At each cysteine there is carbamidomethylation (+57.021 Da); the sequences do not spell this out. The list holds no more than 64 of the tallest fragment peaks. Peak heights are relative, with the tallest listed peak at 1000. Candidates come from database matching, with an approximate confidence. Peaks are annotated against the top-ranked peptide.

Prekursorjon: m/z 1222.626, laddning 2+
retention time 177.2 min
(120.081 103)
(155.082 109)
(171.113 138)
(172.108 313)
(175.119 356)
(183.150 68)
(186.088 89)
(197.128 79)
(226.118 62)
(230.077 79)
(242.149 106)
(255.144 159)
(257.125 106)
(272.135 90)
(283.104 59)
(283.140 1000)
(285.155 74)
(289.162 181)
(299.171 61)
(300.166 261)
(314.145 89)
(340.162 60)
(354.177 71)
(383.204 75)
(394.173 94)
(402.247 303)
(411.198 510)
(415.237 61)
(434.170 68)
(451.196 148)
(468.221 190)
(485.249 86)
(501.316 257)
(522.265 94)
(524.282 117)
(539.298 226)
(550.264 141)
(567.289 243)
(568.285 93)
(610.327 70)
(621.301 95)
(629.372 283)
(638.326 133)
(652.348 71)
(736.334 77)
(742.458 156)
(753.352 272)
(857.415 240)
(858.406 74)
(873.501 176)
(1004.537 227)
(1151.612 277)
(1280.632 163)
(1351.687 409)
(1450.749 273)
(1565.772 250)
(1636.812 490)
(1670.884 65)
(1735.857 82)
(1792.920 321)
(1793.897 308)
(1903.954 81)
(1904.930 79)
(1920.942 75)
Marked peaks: [(175.119, "y1 +R"), (289.162, "y2 +N"), (402.247, "y3 +L"), (501.316, "y4 +V"), (629.372, "y5 +Q"), (742.458, "y6 +L"), (873.501, "y7 +M"), (1004.537, "y8 +M"), (1151.612, "y9 +F"), (1280.632, "y10 +E"), (1351.687, "y11 +A"), (1450.749, "y12 +V"), (1565.772, "y13 +D"), (1636.812, "y14 +A"), (1735.857, "y15 +V"), (1792.920, "y16 +G"), (1920.942, "y17 +Q"), (171.113, "b2 +IG"), (242.149, "b3 +A"), (524.282, "b6 +PGQ"), (652.348, "b7 +Q"), (272.135, "y2-NH3"), (1903.954, "y17-NH3"), (155.082, "int(PG)"), (186.088, "int(GQ)"), (226.118, "int(GAP)"), (257.125, "int(QQ)"), (283.140, "int(PGQ)"), (285.155, "int(QGV)"), (314.145, "int(GQQ)"), (354.177, "int(APGQ)"), (411.198, "int(PGQQ)"), (468.221, "int(PGQQG)"), (567.289, "int(PGQQGV)"), (120.081, "immonium F")]
Ranking:
- IGAPGQQGVADVAEFMMLQVLNR 0.99
Elemental formula: C106H174N30O32S2; Bond coverage: 19 of 22; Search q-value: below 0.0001; From protein: Type VI secretion system baseplate subunit TssK (PMI0742, B4ET54); Residues: 224-246; Organism: Proteus mirabilis; Measured neutral mass: 2443.237 Da

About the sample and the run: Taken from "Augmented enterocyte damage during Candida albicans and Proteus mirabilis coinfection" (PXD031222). Species listed for the study: Candida albicans and Proteus mirabilis HI4320. Recorded for this sample: strain: HI4320; medium: KBM cell culture medium; treatment: none (unconditioned medium); time: 5 h. Protease: trypsin. Instrument | Q Exactive HF.